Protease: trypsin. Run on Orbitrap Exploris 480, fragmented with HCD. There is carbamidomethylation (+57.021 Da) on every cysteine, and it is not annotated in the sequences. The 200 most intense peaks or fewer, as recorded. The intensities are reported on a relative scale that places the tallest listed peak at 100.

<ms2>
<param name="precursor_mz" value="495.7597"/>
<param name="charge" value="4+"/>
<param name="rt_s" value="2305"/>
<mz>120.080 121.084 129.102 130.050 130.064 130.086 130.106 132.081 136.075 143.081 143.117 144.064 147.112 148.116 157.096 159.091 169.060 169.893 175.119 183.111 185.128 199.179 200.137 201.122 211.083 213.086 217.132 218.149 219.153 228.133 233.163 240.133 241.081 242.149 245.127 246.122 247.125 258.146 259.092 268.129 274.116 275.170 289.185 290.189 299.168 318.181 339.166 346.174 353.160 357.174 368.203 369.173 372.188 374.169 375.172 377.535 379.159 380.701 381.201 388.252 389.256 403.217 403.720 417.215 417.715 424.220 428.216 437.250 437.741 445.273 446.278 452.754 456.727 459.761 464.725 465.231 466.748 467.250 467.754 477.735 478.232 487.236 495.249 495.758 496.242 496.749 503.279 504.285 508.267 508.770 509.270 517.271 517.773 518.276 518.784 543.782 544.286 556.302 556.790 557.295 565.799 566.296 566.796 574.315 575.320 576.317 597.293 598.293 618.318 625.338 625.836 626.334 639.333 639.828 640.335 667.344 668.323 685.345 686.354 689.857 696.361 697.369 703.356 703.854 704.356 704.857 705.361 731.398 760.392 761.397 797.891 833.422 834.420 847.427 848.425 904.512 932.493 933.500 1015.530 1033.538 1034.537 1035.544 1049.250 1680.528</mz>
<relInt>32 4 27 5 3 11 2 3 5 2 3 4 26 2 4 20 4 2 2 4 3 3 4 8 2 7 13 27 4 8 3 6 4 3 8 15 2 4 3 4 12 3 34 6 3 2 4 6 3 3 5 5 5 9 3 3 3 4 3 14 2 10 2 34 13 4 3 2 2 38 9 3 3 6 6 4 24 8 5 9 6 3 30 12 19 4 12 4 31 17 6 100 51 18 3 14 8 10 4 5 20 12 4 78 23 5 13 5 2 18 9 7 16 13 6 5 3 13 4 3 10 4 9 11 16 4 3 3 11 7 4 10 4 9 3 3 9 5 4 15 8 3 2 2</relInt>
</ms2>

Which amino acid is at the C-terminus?
Lysine, symbol K.

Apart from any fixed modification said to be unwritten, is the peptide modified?
No reportable modification.

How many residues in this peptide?
18 residues.

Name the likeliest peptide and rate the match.
DLRPDVHVTPFEEGVAAK 0.99

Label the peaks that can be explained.
147.11  y1
218.15  y2
289.19  y3
388.25  y4
445.27  y5
574.32  y6
703.36  y7
597.29  b5
696.36  b6
833.42  b7
417.22  b7²⁺
932.49  b8
466.75  b8²⁺
1033.54  b9
517.27  b9²⁺
565.80  b10²⁺
377.54  b10³⁺
639.33  b11²⁺
703.85  b12²⁺
129.10  y1-H2O
130.09  y1-NH3
200.14  y2-H2O
556.30  y6-H2O
557.30  y6-NH3
685.35  y7-H2O
1015.53  b9-H2O
508.27  b9-H2O²⁺
556.79  b10-H2O²⁺
201.12  a2
495.76  prec⁴⁺
143.08  internal-AA
157.10  internal-GV
213.09  internal-PD
217.13  internal-PF-CO
228.13  internal-GVA
241.08  internal-EE-H2O
242.15  internal-VAA
245.13  internal-PF
259.09  internal-EE
299.17  internal-GVAA
346.17  internal-TPF
357.17  internal-EGVA
374.17  internal-PFE
437.25  internal-VHVT
120.08  imm F
121.08  imm F 13C
148.12  y1 13C
219.15  y2 13C
290.19  y3 13C
375.17  internal-PFE 13C
389.26  y4 13C
417.72  b7²⁺ 13C
446.28  y5 13C
467.25  b8²⁺ 13C
467.75  b8²⁺ 13C2
508.77  b9-H2O²⁺ 13C
509.27  b9-H2O²⁺ 13C2
517.77  b9²⁺ 13C
518.28  b9²⁺ 13C2
566.30  b10²⁺ 13C
566.80  b10²⁺ 13C2
575.32  y6 13C
598.29  b5 13C
686.35  y7-H2O 13C
697.37  b6 13C
704.36  b12²⁺ 13C
704.86  b12²⁺ 13C2
705.36  b12²⁺ 13C3
834.42  b7 13C
933.50  b8 13C
1034.54  b9 13C
1035.54  b9 13C2

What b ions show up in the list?
b5, b6, b7, b8, b9, b10, b11 and b12.

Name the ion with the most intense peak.
m/z 517.271 is identified as b9²⁺, representing the first 9 residues (DLRPDVHVT), charge 2+.

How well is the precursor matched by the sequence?
Error in ppm: -0.8 (calculated m/z 495.7601).